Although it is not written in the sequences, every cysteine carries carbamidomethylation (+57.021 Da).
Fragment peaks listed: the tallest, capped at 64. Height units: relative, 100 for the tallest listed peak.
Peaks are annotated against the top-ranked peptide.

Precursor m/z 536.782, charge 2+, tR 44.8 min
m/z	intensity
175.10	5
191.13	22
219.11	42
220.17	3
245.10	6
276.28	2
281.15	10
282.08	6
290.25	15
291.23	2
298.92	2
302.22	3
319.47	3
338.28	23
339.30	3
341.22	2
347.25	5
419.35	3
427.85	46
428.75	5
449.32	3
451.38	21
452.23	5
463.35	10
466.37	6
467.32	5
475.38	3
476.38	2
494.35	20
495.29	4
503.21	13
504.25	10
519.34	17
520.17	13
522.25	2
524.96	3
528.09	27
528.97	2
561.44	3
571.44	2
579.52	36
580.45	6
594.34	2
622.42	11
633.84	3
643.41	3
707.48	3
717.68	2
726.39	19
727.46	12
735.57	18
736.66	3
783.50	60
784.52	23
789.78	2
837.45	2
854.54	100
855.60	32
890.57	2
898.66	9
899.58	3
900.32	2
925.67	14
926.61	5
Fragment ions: y1 +R at 175.10 | y2 +Y at 338.28 | y3 +I at 451.38 | y4 +Q at 579.52 | y5 +F at 726.39 | y6 +G at 783.50 | y7 +A at 854.54 | y7++ at 427.85 | y8 +A at 925.67 | y8++ at 463.35 | b2 +FA at 219.11 | b3 +A at 290.25 | b4 +G at 347.25 | b5 +F at 494.35 | b6 +Q at 622.42 | b7 +I at 735.57 | b8 +Y at 898.66 | y4-H2O at 561.44 | y7-NH3 at 837.45 | a2 at 191.13 | a5 at 466.37 | a7 at 707.48 | p-H2O++ at 528.09 | y3 iso1 at 452.23 | b5 iso1 at 495.29 | y4 iso1 at 580.45 | b7 iso1 at 736.66 | y6 iso1 at 784.52 | y7 iso1 at 855.60 | b8 iso1 at 899.58 | y8 iso1 at 926.61
Assignment: FAAGFQIYR (99%)
Formula: C52H73N13O12 | Theoretical neutral mass: 1071.5502 Da | Bond coverage: 8 of 8 | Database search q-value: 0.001 | Organism: Acanthamoeba castellanii | Specificity: one end was not made by the enzyme

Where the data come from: The sample under study is from Acanthamoeba castellanii. The sample: strain: ATCC 30010; material: extracellular vesicles from culture supernatant; medium: PYG medium (proteose peptone yeast extract glucose); extract: exosome-like vesicle protein, trypsin digest, desalted. The protease here was trypsin. The mass spectrometer used was LTQ Orbitrap, with CID as the fragmentation method. Low-resolution MS/MS; allow 0.5 m/z on fragment masses.